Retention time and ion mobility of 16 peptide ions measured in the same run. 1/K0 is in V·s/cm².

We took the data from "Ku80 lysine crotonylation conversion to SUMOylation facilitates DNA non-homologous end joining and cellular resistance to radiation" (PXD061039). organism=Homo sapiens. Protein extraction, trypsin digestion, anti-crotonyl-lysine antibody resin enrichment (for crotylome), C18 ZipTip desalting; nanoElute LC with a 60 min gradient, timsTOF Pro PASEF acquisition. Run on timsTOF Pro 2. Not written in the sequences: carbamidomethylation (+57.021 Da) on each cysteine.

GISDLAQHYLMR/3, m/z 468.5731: 42.3 min, 1/K0 0.804
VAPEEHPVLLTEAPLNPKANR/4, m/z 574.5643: 32.9 min, 1/K0 0.907
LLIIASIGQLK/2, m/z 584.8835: 53.1 min, 1/K0 0.923
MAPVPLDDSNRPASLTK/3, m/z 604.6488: 29.5 min, 1/K0 0.823
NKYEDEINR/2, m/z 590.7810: 13.3 min, 1/K0 0.898
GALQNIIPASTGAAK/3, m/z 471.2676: 36.7 min, 1/K0 0.788
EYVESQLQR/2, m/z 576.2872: 20.3 min, 1/K0 0.908
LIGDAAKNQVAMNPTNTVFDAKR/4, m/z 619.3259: 32.9 min, 1/K0 0.932
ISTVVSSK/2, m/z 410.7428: 14.8 min, 1/K0 0.783
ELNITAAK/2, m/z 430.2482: 22.3 min, 1/K0 0.792
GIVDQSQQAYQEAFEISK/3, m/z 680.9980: 44.0 min, 1/K0 0.931
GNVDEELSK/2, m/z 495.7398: 15.4 min, 1/K0 0.820
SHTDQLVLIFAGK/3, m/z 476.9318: 44.6 min, 1/K0 0.794
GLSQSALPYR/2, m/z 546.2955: 27.6 min, 1/K0 0.888
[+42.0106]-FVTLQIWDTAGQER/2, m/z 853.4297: 57.8 min, 1/K0 1.107
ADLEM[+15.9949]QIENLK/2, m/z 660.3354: 37.7 min, 1/K0 0.974